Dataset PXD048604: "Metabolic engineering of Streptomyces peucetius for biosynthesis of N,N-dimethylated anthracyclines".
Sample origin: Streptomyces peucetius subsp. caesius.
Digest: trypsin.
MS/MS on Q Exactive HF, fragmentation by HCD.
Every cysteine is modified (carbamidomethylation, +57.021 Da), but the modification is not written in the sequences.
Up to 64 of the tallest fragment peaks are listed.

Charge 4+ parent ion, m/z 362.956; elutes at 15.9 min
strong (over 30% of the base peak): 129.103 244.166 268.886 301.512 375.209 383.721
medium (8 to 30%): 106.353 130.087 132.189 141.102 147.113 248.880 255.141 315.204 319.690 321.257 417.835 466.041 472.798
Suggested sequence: GRKPQQAPAAEAPK - probable
Elemental formula: C62H105N21O19 | Monoisotopic mass: 1447.7896 Da | Share of listed intensity explained: 52% | Backbone bonds with an ion: 4 of 13 | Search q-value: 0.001 | Protein: Small ribosomal subunit protein uS3 (rpsC, A0ABY6ID65) | Taxon: Streptomyces peucetius | Residues the ladder does not order: G1-A7, P8-E11
Interpreted peaks: {"244.166": "y2+", "383.721": "b7++", "375.209": "b7-NH3++", "129.103": "y1-H2O+", "147.113": "y1+", "315.204": "y3+", "130.087": "y1-NH3+"}